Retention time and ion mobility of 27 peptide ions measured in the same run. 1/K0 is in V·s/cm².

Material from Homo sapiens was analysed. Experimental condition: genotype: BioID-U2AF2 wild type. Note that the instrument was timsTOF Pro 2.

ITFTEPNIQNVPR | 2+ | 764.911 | 66.9 min | 1.058
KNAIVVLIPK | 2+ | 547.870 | 56.6 min | 0.937
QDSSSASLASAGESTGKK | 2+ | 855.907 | 28.1 min | 1.121
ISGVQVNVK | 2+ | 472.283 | 54.8 min | 0.857
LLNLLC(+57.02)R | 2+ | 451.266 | 63.9 min | 0.823
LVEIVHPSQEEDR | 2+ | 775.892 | 43.2 min | 1.072
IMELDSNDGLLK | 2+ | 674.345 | 68.2 min | 0.998
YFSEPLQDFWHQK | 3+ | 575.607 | 75.2 min | 0.847
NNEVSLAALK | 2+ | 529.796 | 54.2 min | 0.903
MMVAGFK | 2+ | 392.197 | 49.2 min | 0.752
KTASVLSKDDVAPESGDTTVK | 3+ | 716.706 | 40.0 min | 0.935
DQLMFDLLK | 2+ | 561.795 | 88.9 min | 0.903
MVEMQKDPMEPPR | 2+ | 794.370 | 46.2 min | 1.072
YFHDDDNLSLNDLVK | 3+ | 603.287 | 71.5 min | 0.859
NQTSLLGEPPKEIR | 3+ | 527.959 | 51.4 min | 0.879
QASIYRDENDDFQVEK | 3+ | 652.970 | 48.5 min | 0.903
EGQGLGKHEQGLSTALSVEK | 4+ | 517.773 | 46.2 min | 0.862
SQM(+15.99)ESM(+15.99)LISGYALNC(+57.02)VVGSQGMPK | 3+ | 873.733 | 80.1 min | 1.108
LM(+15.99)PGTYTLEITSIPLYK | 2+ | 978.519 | 89.3 min | 1.181
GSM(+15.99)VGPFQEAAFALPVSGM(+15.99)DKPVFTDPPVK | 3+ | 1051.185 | 88.6 min | 1.081
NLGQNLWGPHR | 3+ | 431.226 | 49.4 min | 0.762
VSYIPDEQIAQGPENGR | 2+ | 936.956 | 60.0 min | 1.126
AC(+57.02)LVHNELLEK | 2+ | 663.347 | 47.0 min | 1.029
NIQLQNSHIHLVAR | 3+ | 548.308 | 48.0 min | 0.849
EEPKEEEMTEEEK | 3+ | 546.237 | 28.4 min | 0.850
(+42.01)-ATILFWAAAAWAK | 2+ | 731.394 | 87.0 min | 1.032
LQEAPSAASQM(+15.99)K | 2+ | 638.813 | 29.8 min | 0.946